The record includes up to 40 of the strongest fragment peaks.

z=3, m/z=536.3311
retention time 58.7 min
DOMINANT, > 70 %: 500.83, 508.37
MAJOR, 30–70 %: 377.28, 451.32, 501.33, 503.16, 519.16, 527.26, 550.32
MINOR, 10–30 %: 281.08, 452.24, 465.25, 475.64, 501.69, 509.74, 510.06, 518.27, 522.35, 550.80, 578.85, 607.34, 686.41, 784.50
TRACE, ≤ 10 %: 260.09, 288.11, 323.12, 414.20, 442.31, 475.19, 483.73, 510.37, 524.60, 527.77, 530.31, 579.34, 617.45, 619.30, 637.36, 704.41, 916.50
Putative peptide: [TMTpro]-GIAASPGAAVGK[TMTpro]
Confidence: high
Modifications: a TMTpro tag on the N-terminus and a TMTpro tag on K12
Theoretical neutral mass: 1605.9699 Da
Error: +1.0 ppm
Share of listed intensity explained: 51%
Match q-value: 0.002
Stretches of unproven order: G1-I2, P6-A8
Interpreted peaks: y1 at 451.32, b8^2 at 465.25, b2 at 475.19, b9^2 at 500.83, y2 at 508.37, a3 at 518.27, y9-18^2 at 522.35, p-18^3 at 530.31, b10^2 at 550.32, b11^2 at 578.85, y3 at 607.34, b4 at 617.45, b5-18 at 686.41, b5 at 704.41

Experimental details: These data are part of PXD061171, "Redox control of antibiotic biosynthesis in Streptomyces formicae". Derived from Streptomyces formicae. Sample conditions: material: whole-cell biomass; medium: SFM agar; time: 5 days growth. Peptides were produced with trypsin as the protease. Instrument: Orbitrap Eclipse; fragmentation: CID. Fragment masses are of low resolution, good to about 0.5 m/z.